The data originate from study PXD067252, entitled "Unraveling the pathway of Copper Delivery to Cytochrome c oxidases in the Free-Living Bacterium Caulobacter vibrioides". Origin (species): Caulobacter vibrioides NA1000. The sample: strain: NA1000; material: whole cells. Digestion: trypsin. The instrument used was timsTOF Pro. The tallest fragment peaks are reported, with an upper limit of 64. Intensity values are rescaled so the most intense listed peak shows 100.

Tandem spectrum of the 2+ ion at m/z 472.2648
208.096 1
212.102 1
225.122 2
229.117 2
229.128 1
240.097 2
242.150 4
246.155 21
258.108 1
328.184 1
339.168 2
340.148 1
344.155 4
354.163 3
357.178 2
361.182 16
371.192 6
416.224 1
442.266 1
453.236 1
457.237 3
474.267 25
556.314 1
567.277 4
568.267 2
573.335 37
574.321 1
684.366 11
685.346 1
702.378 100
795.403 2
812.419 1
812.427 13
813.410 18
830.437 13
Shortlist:
1) LQEVIDAR 0.99
Monoisotopic mass: 942.5134 Da
Error: +1.7 ppm
Intensity explained: 95%
Backbone bonds with an ion: 6 of 7
Protein match: Energy-dependent translational throttle protein EttA (ettA, A0A0H3CA59)
Position in protein: 126-133
Protein's organism: Caulobacter vibrioides
Order taken from the database: A7-R8
Fragment matches: b2-NH3 225.122, internal-EV 229.117, y2-NH3 229.128, internal-QE-H2O 240.097, b2 242.150, y2 246.155, internal-QE 258.108, internal-VID 328.184, internal-QEV-H2O 339.168, y3-NH3 344.155, b3-NH3 354.163, internal-QEV 357.178, y3 361.182, b3 371.192, b4-NH3 453.236, y4-NH3 457.237, y4 474.267, y5-NH3 556.314, y5 573.335, y6-H2O 684.366, y6-NH3 685.346, y6 702.378, y7-H2O 812.427, y7-NH3 813.410, y7 830.437